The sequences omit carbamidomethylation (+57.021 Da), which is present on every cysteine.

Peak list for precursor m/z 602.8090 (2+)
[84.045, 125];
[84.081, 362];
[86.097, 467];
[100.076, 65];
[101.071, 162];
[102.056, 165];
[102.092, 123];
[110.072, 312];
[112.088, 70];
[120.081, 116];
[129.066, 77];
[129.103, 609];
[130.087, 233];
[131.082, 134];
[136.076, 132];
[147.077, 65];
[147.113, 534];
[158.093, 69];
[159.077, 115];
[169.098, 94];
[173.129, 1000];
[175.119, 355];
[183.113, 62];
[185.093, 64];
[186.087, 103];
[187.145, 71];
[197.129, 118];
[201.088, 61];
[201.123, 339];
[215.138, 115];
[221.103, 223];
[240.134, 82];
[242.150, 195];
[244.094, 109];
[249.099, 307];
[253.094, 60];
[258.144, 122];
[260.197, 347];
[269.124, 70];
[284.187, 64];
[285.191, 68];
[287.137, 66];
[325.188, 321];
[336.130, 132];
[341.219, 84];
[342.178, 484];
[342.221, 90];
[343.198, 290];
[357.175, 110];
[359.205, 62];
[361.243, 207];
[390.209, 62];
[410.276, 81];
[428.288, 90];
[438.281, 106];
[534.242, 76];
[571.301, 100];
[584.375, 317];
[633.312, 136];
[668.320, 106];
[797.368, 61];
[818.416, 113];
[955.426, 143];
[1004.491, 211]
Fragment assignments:
- 147.11: y1 +K
- 534.24: y4 +EEE
- 633.31: y5 +V
- 1004.49: y9
- 201.12: b2 +TV
- 258.14: b3 +G
- 129.10: y1-H2O
- 130.09: y1-NH3
- 183.11: b2-H2O
- 240.13: b3-H2O
- 173.13: a2
- 84.05: Imm-E-H2O
- 84.08: Imm-K-NH3
- 102.06: Imm-E
Interpretation: TVGNTVVEEEK (firm)
Modified residues: none; Formula: C50H85N13O21; Error: +4.3 ppm; Explained intensity: 36%; Protein's organism: Caenorhabditis elegans; Precursor neutral mass: 1203.603 Da; Residues whose order the peaks leave open: T1-V2, N4-V6

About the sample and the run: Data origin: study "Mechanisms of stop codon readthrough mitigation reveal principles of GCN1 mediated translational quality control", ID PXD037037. Organisms in this study: Caenorhabditis elegans and Homo sapiens. Proteolysis: trypsin. Mass spectrometer: Q Exactive HF. Fragmentation method: HCD.